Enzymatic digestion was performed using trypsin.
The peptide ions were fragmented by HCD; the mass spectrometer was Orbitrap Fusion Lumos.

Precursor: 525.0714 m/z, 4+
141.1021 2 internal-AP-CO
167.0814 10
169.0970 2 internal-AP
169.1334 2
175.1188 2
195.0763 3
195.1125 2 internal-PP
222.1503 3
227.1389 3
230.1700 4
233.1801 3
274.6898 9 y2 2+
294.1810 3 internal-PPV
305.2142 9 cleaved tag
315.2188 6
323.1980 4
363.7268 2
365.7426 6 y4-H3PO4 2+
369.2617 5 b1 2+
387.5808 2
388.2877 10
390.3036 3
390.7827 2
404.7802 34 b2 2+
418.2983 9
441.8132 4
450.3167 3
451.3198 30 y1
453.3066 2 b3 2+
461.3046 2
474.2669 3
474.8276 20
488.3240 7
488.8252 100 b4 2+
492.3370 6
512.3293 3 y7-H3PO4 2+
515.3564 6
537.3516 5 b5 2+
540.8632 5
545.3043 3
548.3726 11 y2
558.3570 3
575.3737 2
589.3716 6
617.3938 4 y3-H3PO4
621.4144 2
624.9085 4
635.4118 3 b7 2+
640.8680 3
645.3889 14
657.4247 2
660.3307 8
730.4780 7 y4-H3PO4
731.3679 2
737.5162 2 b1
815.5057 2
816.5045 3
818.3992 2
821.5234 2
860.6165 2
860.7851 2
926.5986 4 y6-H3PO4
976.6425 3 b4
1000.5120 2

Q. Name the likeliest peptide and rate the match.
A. [TMTpro]-K[TMTpro]APAPPVLS[Phospho]PK[TMTpro]
ID confidence: 0.99
Runners-up: n/a